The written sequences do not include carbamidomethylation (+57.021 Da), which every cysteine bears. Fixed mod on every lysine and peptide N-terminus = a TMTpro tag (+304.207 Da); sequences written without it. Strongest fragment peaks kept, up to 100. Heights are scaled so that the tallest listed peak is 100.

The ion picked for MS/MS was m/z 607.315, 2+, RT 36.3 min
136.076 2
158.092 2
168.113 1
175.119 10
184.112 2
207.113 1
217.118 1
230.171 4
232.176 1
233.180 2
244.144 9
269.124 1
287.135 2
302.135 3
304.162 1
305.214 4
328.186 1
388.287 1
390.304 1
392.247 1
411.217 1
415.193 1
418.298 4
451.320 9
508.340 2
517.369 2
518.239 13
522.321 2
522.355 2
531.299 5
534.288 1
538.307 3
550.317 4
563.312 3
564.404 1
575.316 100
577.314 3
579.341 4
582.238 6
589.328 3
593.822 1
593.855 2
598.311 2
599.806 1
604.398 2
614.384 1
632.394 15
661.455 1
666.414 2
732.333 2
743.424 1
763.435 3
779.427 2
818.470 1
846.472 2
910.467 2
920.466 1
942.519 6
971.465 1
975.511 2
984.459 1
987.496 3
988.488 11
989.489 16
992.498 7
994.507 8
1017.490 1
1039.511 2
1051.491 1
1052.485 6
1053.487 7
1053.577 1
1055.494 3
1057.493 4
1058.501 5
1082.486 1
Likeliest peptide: LVDMM[Oxidation]ER [low]; else LVDM[Oxidation]MER [low]
Observed mass: 1212.615 Da
Peak identities, assuming the first: 158.09 y1-NH3, 175.12 y1, 287.14 y2-NH3, 304.16 y2, 305.21 tag ion, 390.30 a1, 418.30 b1, 517.37 b2, 518.24 y4-CH4SO, 575.32 precursor-CH4SO^2, 582.24 y4, 598.31 precursor-H2O^2, 604.40 a3, 614.38 b3-H2O, 632.39 b3, 732.33 y6-CH4SO, 763.44 b4, 846.47 b5-CH4SO, 910.47 b5, 975.51 b6-CH4SO, 1039.51 b6

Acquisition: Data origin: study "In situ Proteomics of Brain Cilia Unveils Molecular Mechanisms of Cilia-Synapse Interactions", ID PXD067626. The sample is from Mus musculus. Experimental condition: extract: streptavidin-enriched biotinylated proteins; fraction: fraction 4. Peptides were produced with trypsin as the protease. Precursor fragmentation: HCD.